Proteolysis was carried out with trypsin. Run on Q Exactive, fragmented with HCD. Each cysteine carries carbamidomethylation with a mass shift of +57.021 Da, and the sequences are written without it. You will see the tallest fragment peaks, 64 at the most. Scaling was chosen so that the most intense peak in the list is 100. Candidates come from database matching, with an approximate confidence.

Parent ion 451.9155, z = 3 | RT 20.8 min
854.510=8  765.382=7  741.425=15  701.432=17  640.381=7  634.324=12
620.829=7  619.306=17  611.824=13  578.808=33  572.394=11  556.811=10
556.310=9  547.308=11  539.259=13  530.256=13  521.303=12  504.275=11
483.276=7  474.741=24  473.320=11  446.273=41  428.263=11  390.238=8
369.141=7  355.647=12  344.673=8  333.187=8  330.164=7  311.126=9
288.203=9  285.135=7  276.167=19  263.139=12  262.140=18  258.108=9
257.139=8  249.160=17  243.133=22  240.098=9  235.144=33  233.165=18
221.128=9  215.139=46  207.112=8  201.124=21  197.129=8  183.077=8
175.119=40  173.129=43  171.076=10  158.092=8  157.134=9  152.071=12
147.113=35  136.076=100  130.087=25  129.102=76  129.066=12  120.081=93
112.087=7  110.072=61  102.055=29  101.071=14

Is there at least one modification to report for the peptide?
No reportable modification.

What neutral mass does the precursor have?
1352.725 Da. Working: subtract the proton mass 1.00728 from the m/z, then multiply by 3.

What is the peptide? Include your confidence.
LEEQITHIKDK
How sure: 99%

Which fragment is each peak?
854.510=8 [y7]  765.382=7 [?]  741.425=15 [y6]  701.432=17 [?]  640.381=7 [y5]  634.324=12 [?]
620.829=7 [y10^2+]  619.306=17 [?]  611.824=13 [y10-18^2+]  578.808=33 [?]  572.394=11 [?]  556.811=10 [y9^2+ iso1]
556.310=9 [y9^2+]  547.308=11 [y9-18^2+]  539.259=13 [?]  530.256=13 [?]  521.303=12 [?]  504.275=11 [?]
483.276=7 [y8-17^2+]  474.741=24 [?]  473.320=11 [?]  446.273=41 [?]  428.263=11 [?]  390.238=8 [y3]
369.141=7 [?]  355.647=12 [?]  344.673=8 [?]  333.187=8 [?]  330.164=7 [?]  311.126=9 [?]
288.203=9 [?]  285.135=7 [?]  276.167=19 [?]  263.139=12 [?]  262.140=18 [y2]  258.108=9 [?]
257.139=8 [?]  249.160=17 [?]  243.133=22 [b2]  240.098=9 [?]  235.144=33 [?]  233.165=18 [?]
221.128=9 [?]  215.139=46 [a2]  207.112=8 [?]  201.124=21 [?]  197.129=8 [?]  183.077=8 [?]
175.119=40 [?]  173.129=43 [?]  171.076=10 [?]  158.092=8 [?]  157.134=9 [?]  152.071=12 [?]
147.113=35 [y1]  136.076=100 [?]  130.087=25 [y1-17]  129.102=76 [y1-18]  129.066=12 [?]  120.081=93 [?]
112.087=7 [?]  110.072=61 [Imm-H]  102.055=29 [Imm-E]  101.071=14 [Imm-Q]

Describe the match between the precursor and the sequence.
The mass error is -3.9 ppm, as the calculated m/z is 451.9173.

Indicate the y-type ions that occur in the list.
y1, y2, y3, y5, y6, y7, y9 and y10.

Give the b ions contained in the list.
b2.

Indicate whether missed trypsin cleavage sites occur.
Missed cleavages: 1; C-terminal to K9.